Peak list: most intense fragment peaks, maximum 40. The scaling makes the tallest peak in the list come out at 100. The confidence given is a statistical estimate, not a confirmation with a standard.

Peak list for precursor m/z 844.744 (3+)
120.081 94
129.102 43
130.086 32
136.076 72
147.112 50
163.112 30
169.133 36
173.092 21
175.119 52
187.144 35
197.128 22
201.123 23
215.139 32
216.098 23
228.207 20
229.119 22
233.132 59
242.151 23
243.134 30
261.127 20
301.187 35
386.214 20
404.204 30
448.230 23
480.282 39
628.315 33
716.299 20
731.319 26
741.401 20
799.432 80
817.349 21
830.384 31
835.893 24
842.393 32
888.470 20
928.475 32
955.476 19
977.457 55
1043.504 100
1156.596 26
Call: M[Oxidation]IDFAHVFPSNTIDEGYVYGLK
Confidence: 0.90
PTMs: oxidation on M1 | Formula: C117H170N26O35S | Calculated mass: 2531.2043 Da | Matched intensity: 64% | Source protein: Inositol polyphosphate multikinase (IPMK, Q8NFU5) | Species: Homo sapiens | Observed mass: 2531.210 Da | Residues the ladder does not order: M1-I2, D3-H6, P9-T12, G16-V18, Y19-L21
Peak identities: 120.081 -> F immonium, 129.102 -> y1-H2O, 130.086 -> y1-NH3, 136.076 -> Y immonium, 147.112 -> y1, 187.144 -> int(TI-CO), 197.128 -> b2-CH4SO, 201.123 -> int(ID-CO), 215.139 -> int(TI), 216.098 -> int(NT), 229.119 -> int(ID), 233.132 -> a2, 261.127 -> b2, 480.282 -> y4, 731.319 -> b6, 799.432 -> y7, 830.384 -> b7, 928.475 -> y8, 977.457 -> b8, 1043.504 -> y9, 1156.596 -> y10

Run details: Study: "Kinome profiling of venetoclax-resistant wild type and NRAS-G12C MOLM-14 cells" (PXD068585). Sample organism: Homo sapiens. The sample: strain: MOLM-14; material: cells; genotype: NRAS G12C; extract: multiplexed kinase inhibitor bead enrichment. The protease here was trypsin. Mass spectrometer Q Exactive HF, fragmentation HCD.